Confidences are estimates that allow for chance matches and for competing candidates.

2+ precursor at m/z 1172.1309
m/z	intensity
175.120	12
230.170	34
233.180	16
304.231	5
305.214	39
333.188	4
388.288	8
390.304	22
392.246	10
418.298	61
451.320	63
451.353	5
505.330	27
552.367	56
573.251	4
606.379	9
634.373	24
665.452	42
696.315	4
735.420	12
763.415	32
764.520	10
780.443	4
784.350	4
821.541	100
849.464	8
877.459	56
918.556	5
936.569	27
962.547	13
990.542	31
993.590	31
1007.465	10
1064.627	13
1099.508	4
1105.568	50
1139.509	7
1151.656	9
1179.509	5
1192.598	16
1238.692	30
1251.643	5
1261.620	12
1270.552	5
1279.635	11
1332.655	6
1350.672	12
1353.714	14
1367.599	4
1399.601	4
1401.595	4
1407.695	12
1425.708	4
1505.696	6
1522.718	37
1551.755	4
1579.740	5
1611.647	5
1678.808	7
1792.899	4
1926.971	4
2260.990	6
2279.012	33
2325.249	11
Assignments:
451.320  y1
552.367  y2
665.452  y3
764.520  y4
821.541  y5
936.569  y6
993.590  y7
1064.627  y8
1151.656  y9
1238.692  y10
1353.714  y11
418.298  b1
505.330  b2
634.373  b3
763.415  b4
877.459  b5
990.542  b6
1105.568  b7
1192.598  b8
1279.635  b9
1350.672  b10
1407.695  b11
1522.718  b12
1579.740  b13
1678.808  b14
918.556  y6-H2O
1261.620  b9-H2O
1332.655  b10-H2O
1505.696  b12-NH3
390.304  a1
606.379  a3
735.420  a4
849.464  a5
962.547  a6
1251.643  a9
1551.755  a13
305.214  cleaved tag
Candidate peptides:
* (+304.21)-LSEENIDSSAGN(+0.98)GVLTK(+304.21) (99%)
Modifications: a TMTpro tag on the N-terminus, deamidation on N12 and a TMTpro tag on K17
Calculated mass: 2342.2462 Da
Precursor error: +0.4 ppm
From protein: RAB11-binding protein RELCH (Relch, Q148V7)
Species: Mus musculus
Order not fixed by the main ion series: none

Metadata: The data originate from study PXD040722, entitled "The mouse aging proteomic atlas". The sample is from Mus musculus. Sample conditions: strain: C57BL/6J; genotype: wild type; mixed in run: ages 6, 15, 24 and 30 months. Protease: trypsin. The peptides were measured on Orbitrap Fusion Lumos.